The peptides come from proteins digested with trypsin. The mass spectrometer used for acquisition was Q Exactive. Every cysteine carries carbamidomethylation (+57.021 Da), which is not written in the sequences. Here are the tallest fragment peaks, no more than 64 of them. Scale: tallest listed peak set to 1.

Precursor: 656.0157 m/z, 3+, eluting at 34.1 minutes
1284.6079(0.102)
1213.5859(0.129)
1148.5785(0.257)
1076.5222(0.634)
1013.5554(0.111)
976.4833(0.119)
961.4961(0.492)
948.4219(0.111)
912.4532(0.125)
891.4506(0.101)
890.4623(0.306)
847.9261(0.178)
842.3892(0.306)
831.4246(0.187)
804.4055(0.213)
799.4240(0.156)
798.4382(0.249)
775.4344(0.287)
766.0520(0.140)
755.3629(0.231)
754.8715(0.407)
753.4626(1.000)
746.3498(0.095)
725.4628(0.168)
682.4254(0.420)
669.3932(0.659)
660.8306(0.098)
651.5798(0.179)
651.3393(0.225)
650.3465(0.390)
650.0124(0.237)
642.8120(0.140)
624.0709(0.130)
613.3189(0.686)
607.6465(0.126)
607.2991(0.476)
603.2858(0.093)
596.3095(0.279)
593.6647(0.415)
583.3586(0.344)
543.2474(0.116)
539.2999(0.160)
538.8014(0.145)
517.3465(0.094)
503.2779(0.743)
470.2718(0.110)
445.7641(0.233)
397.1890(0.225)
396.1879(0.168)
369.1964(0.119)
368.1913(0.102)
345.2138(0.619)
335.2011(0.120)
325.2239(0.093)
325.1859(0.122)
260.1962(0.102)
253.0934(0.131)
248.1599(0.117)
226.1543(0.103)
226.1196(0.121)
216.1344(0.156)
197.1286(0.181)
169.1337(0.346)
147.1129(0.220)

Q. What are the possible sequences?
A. RAEILVAHDADEETIRK 0.99

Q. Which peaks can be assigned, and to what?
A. {"y1": 147.1129, "int(HD)": 253.0934, "b8++": 445.7641, "b4": 470.2718, "b9++": 503.2779, "y4": 517.3465, "b10++": 538.8014, "b10++ 13C": 539.2999, "b5": 583.3586, "b11++": 596.3095, "y10++": 607.2991, "y11++": 642.8120, "precursor-H2O+++": 650.0124, "precursor-NH3+++": 650.3465, "b12++": 660.8306, "b6": 682.4254, "a7": 725.4628, "b7": 753.4626, "y6": 775.4344, "y7": 890.4623, "y8": 961.4961, "y9": 1076.5222, "y10": 1213.5859, "y11": 1284.6079}

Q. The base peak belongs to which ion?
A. That's b7 at m/z 753.4626, in other words the first 7 residues (RAEILVA), charge 1+.

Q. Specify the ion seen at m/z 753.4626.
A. Ion b7 is the peak at m/z 753.4626: the first 7 residues (RAEILVA), charge 1+.

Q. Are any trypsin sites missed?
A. 2 found, after R1 and R16.

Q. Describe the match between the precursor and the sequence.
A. m/z calculated: 656.0166. Resulting error: -1.4 ppm.